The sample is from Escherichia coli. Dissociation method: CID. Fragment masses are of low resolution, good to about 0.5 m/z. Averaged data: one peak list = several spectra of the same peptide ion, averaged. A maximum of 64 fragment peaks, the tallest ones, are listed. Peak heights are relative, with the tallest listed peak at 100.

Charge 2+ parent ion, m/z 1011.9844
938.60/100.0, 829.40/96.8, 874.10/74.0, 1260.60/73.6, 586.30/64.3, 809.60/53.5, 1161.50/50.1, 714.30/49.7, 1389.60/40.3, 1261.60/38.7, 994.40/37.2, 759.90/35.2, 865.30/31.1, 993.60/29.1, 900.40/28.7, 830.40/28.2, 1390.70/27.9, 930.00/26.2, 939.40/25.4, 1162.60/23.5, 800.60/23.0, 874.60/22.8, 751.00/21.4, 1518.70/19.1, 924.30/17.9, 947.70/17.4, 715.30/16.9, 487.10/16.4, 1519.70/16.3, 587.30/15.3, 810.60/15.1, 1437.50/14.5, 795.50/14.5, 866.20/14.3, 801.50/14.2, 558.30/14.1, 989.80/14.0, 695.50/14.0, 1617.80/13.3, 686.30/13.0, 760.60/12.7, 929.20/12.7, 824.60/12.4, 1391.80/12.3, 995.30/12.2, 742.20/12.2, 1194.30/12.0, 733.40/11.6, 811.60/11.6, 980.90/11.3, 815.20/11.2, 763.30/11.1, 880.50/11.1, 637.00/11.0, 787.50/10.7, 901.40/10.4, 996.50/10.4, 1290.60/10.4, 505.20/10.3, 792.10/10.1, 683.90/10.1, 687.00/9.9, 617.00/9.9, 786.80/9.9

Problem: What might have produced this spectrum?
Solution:
1. RAATSVKDANFVEEVEEE: 0.99

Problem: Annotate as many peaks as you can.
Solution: 505.20 -> y4, 763.30 -> y6 +EE, 1194.30 -> y10, 1437.50 -> y12 +KD, 586.30 -> b6, 714.30 -> b7 +K, 829.40 -> b8 +D, 900.40 -> b9 +A, 1161.50 -> b11 +NF, 1260.60 -> b12 +V, 1389.60 -> b13 +E, 1518.70 -> b14 +E, 1617.80 -> b15 +V, 809.60 -> b15²⁺, 874.10 -> b16²⁺ +E, 938.60 -> b17²⁺ +E, 558.30 -> a6, 487.10 -> b5 or y4-H2O, 686.30 -> a7 or b13-H2O²⁺, 759.90 -> b14²⁺ or y13-H2O²⁺, 587.30 -> b6 isotope, 715.30 -> b7 isotope, 830.40 -> b8 isotope, 901.40 -> b9 isotope, 1162.60 -> b11 isotope, 1261.60 -> b12 isotope, 1390.70 -> b13 isotope, 1519.70 -> b14 isotope

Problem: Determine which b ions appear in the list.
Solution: b6, b7, b8, b9, b11, b12, b13, b14, b15, b16 and b17.

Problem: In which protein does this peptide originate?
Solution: Ribosome-associated inhibitor A (raiA, P0AD49), residues 96 to 113.

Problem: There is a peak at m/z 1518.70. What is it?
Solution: m/z 1518.70 is assigned as b14, that is, the first 14 residues (RAATSVKDANFVEE), charge 1+.